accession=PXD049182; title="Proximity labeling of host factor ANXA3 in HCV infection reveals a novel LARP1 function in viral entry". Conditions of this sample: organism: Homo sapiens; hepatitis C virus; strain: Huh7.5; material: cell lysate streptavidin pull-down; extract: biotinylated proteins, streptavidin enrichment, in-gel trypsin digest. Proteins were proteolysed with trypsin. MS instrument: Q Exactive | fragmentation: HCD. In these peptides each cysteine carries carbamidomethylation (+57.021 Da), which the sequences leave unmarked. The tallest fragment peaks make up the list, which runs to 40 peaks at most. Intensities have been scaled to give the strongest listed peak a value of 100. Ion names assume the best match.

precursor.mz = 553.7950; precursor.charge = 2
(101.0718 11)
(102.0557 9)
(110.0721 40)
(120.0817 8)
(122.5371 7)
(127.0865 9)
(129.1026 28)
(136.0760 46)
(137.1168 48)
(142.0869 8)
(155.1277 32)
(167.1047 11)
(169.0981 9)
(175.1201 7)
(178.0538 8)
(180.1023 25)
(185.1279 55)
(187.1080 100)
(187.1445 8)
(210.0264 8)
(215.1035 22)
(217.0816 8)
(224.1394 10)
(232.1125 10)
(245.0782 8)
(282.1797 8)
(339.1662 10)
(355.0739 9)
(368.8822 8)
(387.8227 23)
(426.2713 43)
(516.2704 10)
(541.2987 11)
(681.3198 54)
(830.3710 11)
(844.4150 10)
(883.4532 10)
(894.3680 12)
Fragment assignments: 101.0718: Imm-Q; 185.1279: y(1); 224.1394: b(2); 339.1662: b(3); 426.2713: y(3); 541.2987: y(4); 681.3198: b(6); 883.4532: y(7)
Match: GR(+10.01)DQVDQLR(+10.01) [confident, 99%]
Precursor mass error: +1.0 ppm
From protein: Cingulin (CGN, Q9P2M7)
Residues: 995-1003
Neutral mass: 1105.575 Da